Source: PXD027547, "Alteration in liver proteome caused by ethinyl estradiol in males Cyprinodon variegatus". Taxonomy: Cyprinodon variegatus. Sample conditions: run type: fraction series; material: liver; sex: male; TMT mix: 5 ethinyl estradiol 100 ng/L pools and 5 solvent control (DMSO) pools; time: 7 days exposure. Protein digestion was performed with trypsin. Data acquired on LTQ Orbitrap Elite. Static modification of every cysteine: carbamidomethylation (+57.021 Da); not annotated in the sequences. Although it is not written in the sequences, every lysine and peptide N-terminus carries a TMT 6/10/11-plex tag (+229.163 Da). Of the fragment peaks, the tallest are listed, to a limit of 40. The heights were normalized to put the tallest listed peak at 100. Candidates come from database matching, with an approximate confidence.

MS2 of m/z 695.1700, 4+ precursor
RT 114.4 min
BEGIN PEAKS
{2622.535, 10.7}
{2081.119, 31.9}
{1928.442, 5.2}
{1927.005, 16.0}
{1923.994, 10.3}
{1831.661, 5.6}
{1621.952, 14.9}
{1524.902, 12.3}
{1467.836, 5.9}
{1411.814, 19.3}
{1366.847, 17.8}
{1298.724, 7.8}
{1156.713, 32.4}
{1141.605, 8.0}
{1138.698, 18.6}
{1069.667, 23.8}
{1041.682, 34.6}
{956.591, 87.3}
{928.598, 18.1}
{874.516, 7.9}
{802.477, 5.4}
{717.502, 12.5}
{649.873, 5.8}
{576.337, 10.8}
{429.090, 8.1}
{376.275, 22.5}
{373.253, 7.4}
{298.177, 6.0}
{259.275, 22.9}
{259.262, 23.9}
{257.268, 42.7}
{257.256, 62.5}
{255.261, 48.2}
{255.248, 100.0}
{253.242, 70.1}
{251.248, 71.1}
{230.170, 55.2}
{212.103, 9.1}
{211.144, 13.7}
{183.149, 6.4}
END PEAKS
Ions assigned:
y1 +K 376.275
y6++ 576.337
y7 +F 1298.724
y7++ 649.873
y8 +L 1411.814
y9 +L 1524.902
y10 +P 1621.952
b3++ +SKA 373.253
b5 +PN 956.591
b6 +I 1069.667
b7 +S 1156.713
b9 +PL 1366.847
y10-H2O++ 802.477
b7-H2O 1138.698
a3 717.502
a5 928.598
a6 1041.682
internal ISP 298.177
cleaved tag 230.170
ID: SKAPNISPLLFTSDKDK
ID confidence: secure
PTMs: only the fixed ones | Elemental formula: C115[13C]16H217N25[15N]4O35 | Calculated mass: 2776.6510 Da | Explained intensity: 42% | Cleavages seen: 9 of 16 | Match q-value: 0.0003 | Protein: CDGSH iron-sulfur domain-containing protein 3, mitochondrial-like (A0A3Q2CLV8) | Protein positions: 74-90 | Taxon: Cyprinodon variegatus | Stretches of unproven order: S1-A3, P4-N5, T12-D16